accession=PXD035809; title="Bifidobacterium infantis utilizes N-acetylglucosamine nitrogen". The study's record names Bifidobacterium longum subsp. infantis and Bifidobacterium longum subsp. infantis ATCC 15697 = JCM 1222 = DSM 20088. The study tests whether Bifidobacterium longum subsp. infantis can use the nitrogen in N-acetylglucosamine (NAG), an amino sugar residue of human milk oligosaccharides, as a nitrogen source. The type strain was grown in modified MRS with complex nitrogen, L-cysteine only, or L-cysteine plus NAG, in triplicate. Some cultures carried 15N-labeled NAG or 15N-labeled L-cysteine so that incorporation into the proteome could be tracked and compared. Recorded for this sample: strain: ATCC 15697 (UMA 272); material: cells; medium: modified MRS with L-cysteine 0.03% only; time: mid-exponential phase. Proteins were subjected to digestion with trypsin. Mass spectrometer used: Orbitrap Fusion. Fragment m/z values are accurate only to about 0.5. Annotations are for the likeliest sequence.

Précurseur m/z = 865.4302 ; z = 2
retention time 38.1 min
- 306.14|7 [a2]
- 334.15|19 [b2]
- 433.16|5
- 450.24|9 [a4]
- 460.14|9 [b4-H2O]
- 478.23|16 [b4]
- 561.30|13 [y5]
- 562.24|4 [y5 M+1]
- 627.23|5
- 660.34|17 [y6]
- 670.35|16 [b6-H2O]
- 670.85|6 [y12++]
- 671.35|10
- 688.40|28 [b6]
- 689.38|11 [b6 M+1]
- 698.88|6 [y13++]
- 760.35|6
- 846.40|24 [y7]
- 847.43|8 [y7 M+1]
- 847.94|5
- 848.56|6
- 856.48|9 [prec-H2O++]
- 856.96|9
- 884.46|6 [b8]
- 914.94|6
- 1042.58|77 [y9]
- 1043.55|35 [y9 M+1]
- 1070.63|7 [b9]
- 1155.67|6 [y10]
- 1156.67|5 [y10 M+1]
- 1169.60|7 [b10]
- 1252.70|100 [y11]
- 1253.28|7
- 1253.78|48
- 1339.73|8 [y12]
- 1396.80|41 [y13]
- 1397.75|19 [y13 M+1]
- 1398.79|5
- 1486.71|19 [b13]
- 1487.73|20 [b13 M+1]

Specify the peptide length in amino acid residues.
15 residues long.

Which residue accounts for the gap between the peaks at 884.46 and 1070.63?
A gap of 186.17 fits tryptophan (W), residue mass 186.08.

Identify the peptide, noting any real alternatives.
{"FWGSPIPVWVSDDPK": "99%"}